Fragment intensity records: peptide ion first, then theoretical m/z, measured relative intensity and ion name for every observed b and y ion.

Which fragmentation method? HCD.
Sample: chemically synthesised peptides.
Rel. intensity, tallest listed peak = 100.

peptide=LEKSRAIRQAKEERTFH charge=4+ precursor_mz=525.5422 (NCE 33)
156.077 78 y1
345.172 100 y5^2
599.674 11 b15^3
619.678 56 y15^3
641.391 11 b11^2
648.697 44 b16^3
662.692 67 y16^3
705.912 44 b12^2

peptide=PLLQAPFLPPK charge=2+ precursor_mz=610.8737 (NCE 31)
147.113 5 y1
211.144 53 b2
244.166 15 y2
324.228 16 b3
341.218 100 y3
452.287 12 b4
454.302 4 y4
505.805 2 y9^2
523.324 16 b5
620.377 1 b6
698.424 24 y6
767.445 9 b7
769.461 24 y7
880.529 18 b8
897.519 21 y8
977.582 1 b9
1010.603 35 y9
1123.687 8 y10

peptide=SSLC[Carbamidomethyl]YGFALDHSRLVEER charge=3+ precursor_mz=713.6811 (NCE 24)
175.071 11 b2
175.119 4 y1
288.155 7 b3
304.162 9 y2
448.186 14 b4
513.278 14 y8^2
570.791 7 y9^2
611.249 5 b5
627.333 11 y10^2
662.852 21 y11^2
736.386 23 y12^2
764.897 100 y13^2
846.429 98 y14^2
918.441 7 b16^2
926.444 79 y15^2
982.986 16 y16^2
1026.502 2 y17^2

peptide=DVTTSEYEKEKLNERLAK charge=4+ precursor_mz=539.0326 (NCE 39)
147.113 100 y1
215.103 71 b2
218.150 12 y2
316.150 12 b3
331.234 12 y3
422.256 12 y7^2
486.303 12 y8^2
487.335 24 y4
507.619 6 y12^3
550.825 18 y9^2
579.644 18 y14^3
613.327 18 y15^3
614.872 47 y10^2
616.378 18 y5
679.394 35 y11^2
730.421 65 y6
760.925 59 y12^2
825.446 29 y13^2
843.505 65 y7
868.963 71 y14^2
919.486 12 y15^2
1100.642 41 y9
1228.737 12 y10
1357.780 12 y11

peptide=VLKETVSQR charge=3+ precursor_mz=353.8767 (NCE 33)
175.119 45 y1
213.160 3 b2
303.178 12 y2
341.255 1 b3
390.210 100 y3
424.235 8 y7^2
470.297 4 b4
489.278 15 y4
571.345 6 b5
590.326 35 y5
719.368 59 y6
847.463 4 y7

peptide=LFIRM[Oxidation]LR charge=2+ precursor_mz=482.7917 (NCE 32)
175.119 100 y1
261.160 83 b2
288.203 17 y2
339.194 4 b5^2
352.715 10 y5^2
374.244 2 b3
426.250 9 y6^2
435.238 13 y3
530.345 17 b4
677.380 9 b5
704.424 2 y5
790.464 17 b6

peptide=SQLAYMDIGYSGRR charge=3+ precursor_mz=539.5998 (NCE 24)
216.098 31 b2
329.182 7 b3
400.219 2 b4
404.725 7 y7^2
462.238 2 y8^2
527.759 7 y9^2
609.290 23 y10^2
644.809 52 y11^2
701.351 100 y12^2

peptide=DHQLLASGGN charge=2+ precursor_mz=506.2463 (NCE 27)
133.061 100 y1
190.082 43 y2
247.104 31 y3
253.093 16 b2
304.164 2 b5^2
334.136 43 y4
339.682 3 b6^2
381.152 33 b3
383.198 2 b7^2
405.173 27 y5
411.709 3 b8^2
440.220 2 b9^2
494.236 58 b4
518.257 5 y6
607.320 62 b5
678.357 58 b6
765.389 17 b7
822.410 8 b8
879.432 28 b9

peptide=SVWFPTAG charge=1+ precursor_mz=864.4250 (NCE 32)
147.076 2 y2
187.108 13 b2
248.124 13 y3
345.177 100 y4
373.187 55 b3
492.245 20 y5
520.255 12 b4
617.308 1 b5
789.393 2 b7

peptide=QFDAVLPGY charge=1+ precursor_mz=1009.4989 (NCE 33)
276.134 20 b2
336.155 100 y3
391.161 45 b3
449.239 44 y4
462.198 83 b4
561.267 57 b5

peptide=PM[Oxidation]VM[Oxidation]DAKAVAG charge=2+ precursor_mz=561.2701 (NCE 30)
147.076 25 y2
245.095 69 b2
246.145 13 y3
316.174 6 y7^2
344.164 15 b3
403.183 8 b7^2
438.701 100 b8^2
445.277 4 y5
488.236 72 b9^2
491.199 8 b4
512.744 4 y10^2
516.314 11 y6
523.754 18 b10^2
606.226 21 b5
631.341 6 y7
677.263 32 b6
778.376 13 y8
805.358 15 b7
876.395 23 b8
877.445 34 y9